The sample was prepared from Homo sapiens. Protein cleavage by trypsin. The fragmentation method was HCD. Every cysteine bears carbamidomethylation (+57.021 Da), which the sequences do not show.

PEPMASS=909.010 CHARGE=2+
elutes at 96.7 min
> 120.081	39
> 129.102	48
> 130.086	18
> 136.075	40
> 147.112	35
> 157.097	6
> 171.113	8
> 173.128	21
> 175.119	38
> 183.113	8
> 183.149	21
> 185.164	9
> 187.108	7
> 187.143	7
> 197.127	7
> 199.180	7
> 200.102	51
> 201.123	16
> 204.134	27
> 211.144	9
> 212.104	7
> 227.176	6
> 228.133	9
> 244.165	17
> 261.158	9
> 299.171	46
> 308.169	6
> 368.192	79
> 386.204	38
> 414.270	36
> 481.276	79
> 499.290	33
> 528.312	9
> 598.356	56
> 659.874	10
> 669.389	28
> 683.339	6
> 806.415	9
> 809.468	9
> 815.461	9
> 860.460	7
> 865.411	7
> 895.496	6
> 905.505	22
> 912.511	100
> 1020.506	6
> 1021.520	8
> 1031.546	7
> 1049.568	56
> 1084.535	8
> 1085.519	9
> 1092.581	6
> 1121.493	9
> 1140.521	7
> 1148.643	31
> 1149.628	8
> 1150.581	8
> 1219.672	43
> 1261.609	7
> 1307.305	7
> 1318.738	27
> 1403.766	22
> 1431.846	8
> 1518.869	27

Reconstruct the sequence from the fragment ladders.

Precursor (2+) at m/z 909.010: neutral mass 1816.005 Da.

The y series is read from the C-terminus and starts from water plus a proton (19.018):
y1 147.112: +128.094 = K
y2 204.134: +57.022 = G
y4 414.270: +210.136 = possibly L/I + P (order not shown)
y5 528.312: +114.042 = N
y? 815.461: +287.149 = possibly M + R (order not shown)
y? 912.511: +97.050 = P
y? 1049.568: +137.057 = H
y? 1148.643: +99.075 = V
y? 1219.672: +71.029 = A
y? 1318.738: +99.066 = V
y? 1518.869: +200.131 = possibly L/I + S, or T + V (order not shown)
Taking the last y ion from MH+ leaves 298.14 = a stretch that the mass alone does not identify

b ladder, starting at 1.007 for a proton, read from the N-terminus:
b2 200.102: +199.095 = possibly A + Q (order not shown)
b3 299.171: +99.069 = V
b4 386.204: +87.033 = S
b5 499.290: +113.086 = L/I
b6 598.356: +99.066 = V
b7 669.389: +71.033 = A
b9 905.505: +236.116 = possibly H + V (order not shown)
b? 1403.766: +498.261 = a stretch that the mass alone does not identify

Partial sequence: (199.095 Da)VSLVAVHP(287.149 Da)N(210.136 Da)GK. L stands for leucine or isoleucine, which have the same mass.

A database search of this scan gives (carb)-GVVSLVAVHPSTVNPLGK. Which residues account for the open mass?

The gap of 199.095 is (carb)-GV, calculated 199.096.
The gap of 287.149 is STV, calculated 287.148.
The gap of 210.136 is PL, calculated 210.137.
Peptide mass: 1816.021 Da (calculated).

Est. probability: 90%
Fragment ions: 129.102 -> y1-H2O+ | 130.086 -> y1-NH3+ | 147.112 -> y1+ | 171.113 -> int. VA | 173.128 -> int. SL-CO | 183.113 -> int. SL-H2O | 183.149 -> int. PL-CO | 187.108 -> y2-NH3+ | 200.102 -> b2+ | 201.123 -> int. SL | 204.134 -> y2+ | 211.144 -> int. PL | 212.104 -> int. NP | 299.171 -> b3+ | 308.169 -> int. AVH | 368.192 -> b4-H2O+ | 386.204 -> b4+ | 414.270 -> y4+ | 481.276 -> b5-H2O+ | 499.290 -> b5+ | 528.312 -> y5+ | 598.356 -> b6+ | 659.874 -> y13++ | 669.389 -> b7+ | 809.468 -> y16++ | 815.461 -> y8+ | 895.496 -> y9-NH3+ | 905.505 -> b9+ | 912.511 -> y9+ | 1031.546 -> y10-H2O+ | 1049.568 -> y10+ | 1148.643 -> y11+ | 1219.672 -> y12+ | 1318.738 -> y13+ | 1403.766 -> b14+ | 1431.846 -> y14+ | 1518.869 -> y15+